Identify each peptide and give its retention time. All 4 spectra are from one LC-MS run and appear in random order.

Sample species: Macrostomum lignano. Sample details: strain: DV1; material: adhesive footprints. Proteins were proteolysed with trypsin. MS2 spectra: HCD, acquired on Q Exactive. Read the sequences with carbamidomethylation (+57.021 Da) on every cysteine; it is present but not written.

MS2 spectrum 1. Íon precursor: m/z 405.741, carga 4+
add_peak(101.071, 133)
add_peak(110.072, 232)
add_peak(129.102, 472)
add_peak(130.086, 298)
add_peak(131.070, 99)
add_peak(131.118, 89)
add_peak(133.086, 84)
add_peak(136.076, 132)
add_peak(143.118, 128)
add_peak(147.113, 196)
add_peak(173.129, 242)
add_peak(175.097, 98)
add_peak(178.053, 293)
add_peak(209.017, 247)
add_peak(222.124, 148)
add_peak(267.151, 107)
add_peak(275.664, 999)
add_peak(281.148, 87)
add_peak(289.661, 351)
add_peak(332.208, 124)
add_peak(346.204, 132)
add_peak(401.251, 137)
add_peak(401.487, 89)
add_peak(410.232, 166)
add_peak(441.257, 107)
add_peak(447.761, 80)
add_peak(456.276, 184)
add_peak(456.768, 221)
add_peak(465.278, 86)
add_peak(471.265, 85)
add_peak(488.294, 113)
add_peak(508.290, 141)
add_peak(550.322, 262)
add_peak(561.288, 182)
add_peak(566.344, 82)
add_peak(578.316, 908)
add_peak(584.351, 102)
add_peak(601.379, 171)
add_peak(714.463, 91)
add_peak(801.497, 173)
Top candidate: AVRNHIQSIIRANK
Confidence: 99%
Fragment ions: 101.071 [Imm-Q]; 110.072 [Imm-H]; 129.102 [y1-H2O]; 130.086 [y1-NH3]; 143.118 [a2]; 147.113 [y1]; 281.148 [b5-NH3^2]; 289.661 [b5^2]; 346.204 [b6^2]; 401.251 [y7^2]; 401.487 [parent-NH3^4]; 410.232 [b7^2]; 441.257 [b4]; 456.276 [y8-H2O^2]; 456.768 [y8-NH3^2]; 465.278 [y8^2]; 471.265 [y4-NH3]; 488.294 [y4]; 550.322 [a5]; 561.288 [b5-NH3]; 578.316 [b5]; 584.351 [y5-NH3]; 601.379 [y5]; 714.463 [y6]; 801.497 [y7]
Recorded at 22.9 min

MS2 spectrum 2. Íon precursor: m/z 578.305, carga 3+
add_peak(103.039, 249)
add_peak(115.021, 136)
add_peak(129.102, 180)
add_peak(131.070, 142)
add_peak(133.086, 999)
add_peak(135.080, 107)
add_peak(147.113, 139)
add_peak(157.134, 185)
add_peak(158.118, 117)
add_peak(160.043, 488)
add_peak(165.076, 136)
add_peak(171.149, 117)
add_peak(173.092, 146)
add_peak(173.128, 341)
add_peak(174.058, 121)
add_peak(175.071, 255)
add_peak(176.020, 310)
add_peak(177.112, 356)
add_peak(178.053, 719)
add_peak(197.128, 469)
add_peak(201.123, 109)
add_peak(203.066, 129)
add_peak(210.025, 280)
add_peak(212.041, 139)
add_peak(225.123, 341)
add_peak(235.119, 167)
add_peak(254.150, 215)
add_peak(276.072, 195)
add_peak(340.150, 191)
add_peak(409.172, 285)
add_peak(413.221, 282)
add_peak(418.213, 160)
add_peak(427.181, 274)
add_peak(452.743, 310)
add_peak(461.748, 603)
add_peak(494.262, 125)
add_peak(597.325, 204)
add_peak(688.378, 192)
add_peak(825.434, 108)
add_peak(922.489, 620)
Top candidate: [-17.0265]-QLDSIATVPHGIHSFK
Confidence: 99%
Fragment ions: 129.102 [y1-H2O]; 147.113 [y1]; 197.128 [a2]; 225.123 [b2]; 340.150 [b3]; 409.172 [b4-H2O]; 413.221 [y7^2]; 427.181 [b4]; 452.743 [y8-H2O^2]; 461.748 [y8^2]; 597.325 [y11^2]; 688.378 [y6]; 825.434 [y7]; 922.489 [y8]
Recorded at 35.2 min

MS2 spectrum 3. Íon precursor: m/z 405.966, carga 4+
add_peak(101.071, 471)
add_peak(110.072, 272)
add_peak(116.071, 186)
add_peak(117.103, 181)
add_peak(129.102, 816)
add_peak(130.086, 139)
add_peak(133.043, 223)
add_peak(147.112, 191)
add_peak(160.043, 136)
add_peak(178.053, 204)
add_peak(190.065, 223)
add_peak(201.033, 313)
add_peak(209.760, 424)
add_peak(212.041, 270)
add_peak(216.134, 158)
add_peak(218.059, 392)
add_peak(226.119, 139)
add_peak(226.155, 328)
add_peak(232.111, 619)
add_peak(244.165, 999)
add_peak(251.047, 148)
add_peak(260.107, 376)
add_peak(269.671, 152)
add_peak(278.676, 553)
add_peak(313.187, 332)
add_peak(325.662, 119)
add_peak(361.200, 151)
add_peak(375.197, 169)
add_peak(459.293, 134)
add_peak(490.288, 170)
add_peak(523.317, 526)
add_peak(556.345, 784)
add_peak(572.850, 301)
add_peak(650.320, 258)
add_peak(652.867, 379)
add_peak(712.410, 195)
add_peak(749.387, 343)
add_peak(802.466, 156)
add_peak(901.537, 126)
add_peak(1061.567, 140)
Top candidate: GCVCVPRHVPSKPK
Confidence: 99%
Fragment ions: 110.072 [Imm-H]; 129.102 [y1-H2O]; 130.086 [y1-NH3]; 133.043 [Imm-C(cam)]; 147.112 [y1]; 190.065 [a2]; 216.134 [int(SK)]; 218.059 [b2]; 226.155 [y2-H2O]; 232.111 [int(CV-CO)]; 244.165 [y2]; 260.107 [int(CV)]; 269.671 [y5-H2O^2]; 278.676 [y5^2]; 313.187 [int(PSK)]; 459.293 [y4]; 490.288 [int(VPRH)]; 523.317 [y9^2]; 556.345 [y5]; 572.850 [y10^2]; 652.867 [y11^2]
Recorded at 19.9 min

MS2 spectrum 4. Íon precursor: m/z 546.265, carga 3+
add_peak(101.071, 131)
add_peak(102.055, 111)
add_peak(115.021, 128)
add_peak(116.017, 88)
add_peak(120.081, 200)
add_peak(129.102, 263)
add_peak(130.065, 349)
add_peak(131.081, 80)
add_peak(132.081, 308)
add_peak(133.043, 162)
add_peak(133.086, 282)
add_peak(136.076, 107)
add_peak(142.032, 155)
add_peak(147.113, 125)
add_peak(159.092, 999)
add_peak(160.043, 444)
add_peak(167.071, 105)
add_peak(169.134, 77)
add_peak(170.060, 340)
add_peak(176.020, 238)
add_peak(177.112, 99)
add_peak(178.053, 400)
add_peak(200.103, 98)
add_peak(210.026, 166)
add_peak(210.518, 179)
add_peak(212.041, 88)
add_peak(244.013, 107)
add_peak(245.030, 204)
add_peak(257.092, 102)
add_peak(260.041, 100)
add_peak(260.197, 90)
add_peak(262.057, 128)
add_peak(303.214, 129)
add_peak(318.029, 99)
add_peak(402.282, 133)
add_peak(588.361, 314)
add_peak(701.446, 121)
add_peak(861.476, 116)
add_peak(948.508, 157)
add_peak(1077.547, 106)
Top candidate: WSSAQESCIWVRK
Confidence: 99%
Fragment ions: 101.071 [Imm-Q]; 102.055 [Imm-E]; 129.102 [y1-H2O]; 133.043 [Imm-C(cam)]; 147.113 [y1]; 159.092 [Imm-W]; 303.214 [y2]; 402.282 [y3]; 588.361 [y4]; 701.446 [y5]; 861.476 [y6]; 948.508 [y7]; 1077.547 [y8]
Recorded at 30.5 min